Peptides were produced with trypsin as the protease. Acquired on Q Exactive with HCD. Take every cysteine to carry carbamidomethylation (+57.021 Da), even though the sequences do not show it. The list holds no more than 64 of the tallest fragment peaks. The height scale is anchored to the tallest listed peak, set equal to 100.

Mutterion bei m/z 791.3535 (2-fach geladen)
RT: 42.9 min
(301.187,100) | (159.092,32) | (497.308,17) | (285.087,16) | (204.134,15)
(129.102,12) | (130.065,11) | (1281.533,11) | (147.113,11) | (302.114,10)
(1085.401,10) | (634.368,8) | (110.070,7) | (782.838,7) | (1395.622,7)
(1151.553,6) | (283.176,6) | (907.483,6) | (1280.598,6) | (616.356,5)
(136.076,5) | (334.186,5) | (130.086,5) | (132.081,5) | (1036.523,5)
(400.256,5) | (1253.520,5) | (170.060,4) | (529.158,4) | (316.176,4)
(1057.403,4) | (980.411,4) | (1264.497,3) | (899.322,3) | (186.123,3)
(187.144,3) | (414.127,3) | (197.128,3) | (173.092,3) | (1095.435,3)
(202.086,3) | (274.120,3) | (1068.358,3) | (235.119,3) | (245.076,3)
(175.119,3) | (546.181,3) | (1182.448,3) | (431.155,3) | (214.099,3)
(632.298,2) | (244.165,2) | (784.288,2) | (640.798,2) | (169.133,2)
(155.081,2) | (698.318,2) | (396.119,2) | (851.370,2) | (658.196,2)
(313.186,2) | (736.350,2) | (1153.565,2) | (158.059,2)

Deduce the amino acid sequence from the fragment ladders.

Precursor m/z 791.3535 at 2+ works out to 1580.692 Da neutral mass.

With water plus a proton (19.018) as the starting point, the y ladder from the C-terminus reads:
y1 147.113: +128.095 = K
y2 204.134: +57.021 = G
y3 301.187: +97.053 = P
y4 400.256: +99.069 = V
y5 497.308: +97.052 = P
y6 634.368: +137.060 = H
y8 907.483: +273.115 = a gap that may be C(+57.02) + L/I, or S + W (this step gives no order)
y9 1036.523: +129.040 = E
y10 1151.553: +115.030 = D
y11 1280.598: +129.045 = E
y12 1395.622: +115.024 = D
From the last y ion to the whole peptide (MH+): 186.08 = W

The b series is read from the N-terminus and starts from a proton (1.007):
b2 302.114: +301.107 = a gap that may be D + W (this step gives no order)
b3 431.155: +129.041 = E
b4 546.181: +115.026 = D
b? 1085.401: +539.220 = a stretch that the mass alone does not identify
b? 1182.448: +97.047 = P

Reading, N- to C-terminus: WDEDE<273.115>HPVPGK (unresolved stretches are given as masses).

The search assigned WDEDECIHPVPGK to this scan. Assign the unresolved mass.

Gap 273.115 -> C[Carbamidomethyl]I (273.115)
The whole peptide comes to 1580.693 Da, against 1580.692 measured.

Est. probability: 99%
Peak annotations: 301.187 y3; 159.092 immonium W; 497.308 y5; 204.134 y2; 129.102 y1-H2O; 147.113 y1; 302.114 b2; 1085.401 b8; 634.368 y6; 110.070 immonium H; 782.838 parent-NH3^2+; 1395.622 y12; 1151.553 y10; 283.176 y3-H2O; 907.483 y8; 1280.598 y11; 334.186 internal HPV; 130.086 y1-NH3; 1036.523 y9; 400.256 y4; 1057.403 a8; 186.123 y2-H2O; 197.128 internal PV; 274.120 a2; 235.119 internal HP; 245.076 internal DE; 546.181 b4; 1182.448 b9; 431.155 b3; 640.798 y11^2+; 169.133 internal PV-CO; 155.081 internal PG; 698.318 y12^2+